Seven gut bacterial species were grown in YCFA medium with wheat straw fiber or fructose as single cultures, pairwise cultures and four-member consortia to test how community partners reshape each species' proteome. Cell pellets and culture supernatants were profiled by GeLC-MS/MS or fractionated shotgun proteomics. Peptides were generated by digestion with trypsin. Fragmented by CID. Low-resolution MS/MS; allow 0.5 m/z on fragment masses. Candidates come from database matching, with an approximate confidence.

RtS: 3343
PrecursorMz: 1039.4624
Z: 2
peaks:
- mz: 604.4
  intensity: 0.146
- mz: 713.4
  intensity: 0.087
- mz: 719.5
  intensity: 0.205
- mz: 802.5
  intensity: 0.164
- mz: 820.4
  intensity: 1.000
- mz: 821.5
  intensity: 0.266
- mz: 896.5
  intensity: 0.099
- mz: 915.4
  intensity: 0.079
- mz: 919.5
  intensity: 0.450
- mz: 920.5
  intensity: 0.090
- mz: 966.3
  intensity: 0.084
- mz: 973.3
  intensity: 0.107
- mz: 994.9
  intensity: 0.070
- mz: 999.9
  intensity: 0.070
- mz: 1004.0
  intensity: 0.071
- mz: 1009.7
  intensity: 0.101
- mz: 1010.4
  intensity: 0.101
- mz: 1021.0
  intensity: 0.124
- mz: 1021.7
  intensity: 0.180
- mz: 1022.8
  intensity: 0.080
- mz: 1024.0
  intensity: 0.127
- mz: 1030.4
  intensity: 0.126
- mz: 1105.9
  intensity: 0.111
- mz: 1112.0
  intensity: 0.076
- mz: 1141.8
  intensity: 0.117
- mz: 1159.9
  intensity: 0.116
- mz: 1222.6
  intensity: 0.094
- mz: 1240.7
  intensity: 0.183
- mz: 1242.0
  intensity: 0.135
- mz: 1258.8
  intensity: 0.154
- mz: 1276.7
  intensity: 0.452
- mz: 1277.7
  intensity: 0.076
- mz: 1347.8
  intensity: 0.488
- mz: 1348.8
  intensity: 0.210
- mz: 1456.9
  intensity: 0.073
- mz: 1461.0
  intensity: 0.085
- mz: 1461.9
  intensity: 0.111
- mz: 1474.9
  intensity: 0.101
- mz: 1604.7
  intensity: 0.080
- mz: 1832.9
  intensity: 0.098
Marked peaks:
y5: 604.4
y6 +D: 719.5
y7 +T: 820.4
y8 +V: 919.5
y11 +DEL: 1276.7
y12 +A: 1347.8
y13 +L: 1461.0
b9: 802.5
b13: 1258.8
b15 +TD: 1474.9
b18 +NED: 1832.9
b8-H2O: 713.4
b13-H2O: 1240.7
b15-H2O: 1456.9
parent-H2O++: 1030.4
y7 isotope: 821.5
y8 isotope: 920.5
y11 isotope: 1277.7
y12 isotope: 1348.8
What it could be: {"GSAEEGSLADELVTDNEDAR": 0.90}
Mass error: +0.9 ppm
Explained intensity: 68%
Cleavages seen: 8 of 19
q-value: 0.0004
Species: Butyrivibrio fibrisolvens